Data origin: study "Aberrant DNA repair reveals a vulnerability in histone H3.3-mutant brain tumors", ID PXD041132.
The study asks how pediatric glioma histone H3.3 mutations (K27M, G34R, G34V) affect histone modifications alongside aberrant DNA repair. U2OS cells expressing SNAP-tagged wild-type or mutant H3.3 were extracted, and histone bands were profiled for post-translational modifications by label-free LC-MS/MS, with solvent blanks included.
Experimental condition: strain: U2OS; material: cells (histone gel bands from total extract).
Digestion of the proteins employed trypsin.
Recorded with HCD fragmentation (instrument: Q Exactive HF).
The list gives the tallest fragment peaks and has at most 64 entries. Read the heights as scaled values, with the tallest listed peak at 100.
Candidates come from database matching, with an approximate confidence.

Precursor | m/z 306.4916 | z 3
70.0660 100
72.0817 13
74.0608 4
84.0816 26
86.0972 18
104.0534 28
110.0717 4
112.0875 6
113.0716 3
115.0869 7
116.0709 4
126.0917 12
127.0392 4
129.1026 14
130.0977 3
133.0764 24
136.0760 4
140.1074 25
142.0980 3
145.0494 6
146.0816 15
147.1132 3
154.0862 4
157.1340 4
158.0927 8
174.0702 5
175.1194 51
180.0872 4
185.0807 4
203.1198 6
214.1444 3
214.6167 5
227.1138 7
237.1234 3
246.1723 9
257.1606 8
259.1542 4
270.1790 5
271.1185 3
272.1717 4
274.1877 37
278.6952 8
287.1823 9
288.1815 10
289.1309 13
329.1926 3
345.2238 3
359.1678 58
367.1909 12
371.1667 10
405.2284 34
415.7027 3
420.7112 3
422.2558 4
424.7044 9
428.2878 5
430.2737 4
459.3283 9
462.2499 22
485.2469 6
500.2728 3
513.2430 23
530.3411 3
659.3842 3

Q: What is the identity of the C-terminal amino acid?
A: That is arginine (R).

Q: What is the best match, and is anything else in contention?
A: SRDPGMVR (very high)

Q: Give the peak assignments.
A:
175.1194	y1
274.1877	y2
405.2284	y3
203.1198	y3++
462.2499	y4
359.1678	b3
180.0872	b3++
513.2430	b5
158.0927	y1-NH3
257.1606	y2-NH3
227.1138	b2-NH3
485.2469	a5
70.0660	imm. P
72.0817	imm. V
104.0534	imm. M
112.0875	imm. R-NH3

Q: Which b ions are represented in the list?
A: b3 and b5.

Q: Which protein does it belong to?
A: DNA replication licensing factor MCM7 (MCM7, P33993), residues 113 to 120.